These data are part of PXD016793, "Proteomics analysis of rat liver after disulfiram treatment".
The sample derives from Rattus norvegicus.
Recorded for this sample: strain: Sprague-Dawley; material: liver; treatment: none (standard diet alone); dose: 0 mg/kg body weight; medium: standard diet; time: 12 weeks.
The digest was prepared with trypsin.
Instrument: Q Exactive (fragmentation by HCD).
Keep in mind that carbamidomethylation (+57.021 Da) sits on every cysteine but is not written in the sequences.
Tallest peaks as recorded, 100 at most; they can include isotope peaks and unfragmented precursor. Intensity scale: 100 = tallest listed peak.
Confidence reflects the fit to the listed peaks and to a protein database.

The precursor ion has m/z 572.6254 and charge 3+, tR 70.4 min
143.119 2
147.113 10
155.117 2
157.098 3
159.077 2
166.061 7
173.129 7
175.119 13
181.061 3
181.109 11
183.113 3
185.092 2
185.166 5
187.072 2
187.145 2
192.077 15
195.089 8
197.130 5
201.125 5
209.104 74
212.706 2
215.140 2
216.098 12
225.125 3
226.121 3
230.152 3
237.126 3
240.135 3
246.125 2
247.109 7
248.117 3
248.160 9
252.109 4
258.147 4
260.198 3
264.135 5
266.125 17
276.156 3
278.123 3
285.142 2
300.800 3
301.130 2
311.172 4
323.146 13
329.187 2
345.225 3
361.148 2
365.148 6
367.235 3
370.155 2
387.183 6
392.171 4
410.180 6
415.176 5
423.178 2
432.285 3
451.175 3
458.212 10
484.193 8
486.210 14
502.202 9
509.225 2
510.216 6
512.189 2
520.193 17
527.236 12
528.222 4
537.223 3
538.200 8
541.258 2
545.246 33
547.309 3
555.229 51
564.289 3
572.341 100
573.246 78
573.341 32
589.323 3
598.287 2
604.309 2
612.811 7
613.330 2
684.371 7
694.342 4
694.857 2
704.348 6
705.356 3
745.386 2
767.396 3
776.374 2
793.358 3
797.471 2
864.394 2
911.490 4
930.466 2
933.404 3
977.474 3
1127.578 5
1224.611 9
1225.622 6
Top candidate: LSQYPSENLHDAITK (fairly confident)
Formula: C75H118N20O26 | Monoisotopic mass: 1714.8526 Da | Backbone bonds with an ion: 10 of 14 | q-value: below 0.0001 | Residues whose order the peaks leave open: L1-S2, S6-E7, N8-L9, A12-I13
Identified fragments: 147.113 y1, 248.160 y2, 1224.611 y11, 173.129 a2, 612.811 y11 2+, 684.371 y6, 1225.622 y11 iso1, 201.125 b2, 1127.578 y10, 694.342 y12 2+, 311.172 b3-H2O, 911.490 y8, 547.309 y5, 230.152 y2-H2O, 432.285 y4, 183.113 b2-H2O, 564.289 y10 2+, 776.374 b14-H2O 2+, 329.187 b3, 604.309 y11-NH3 2+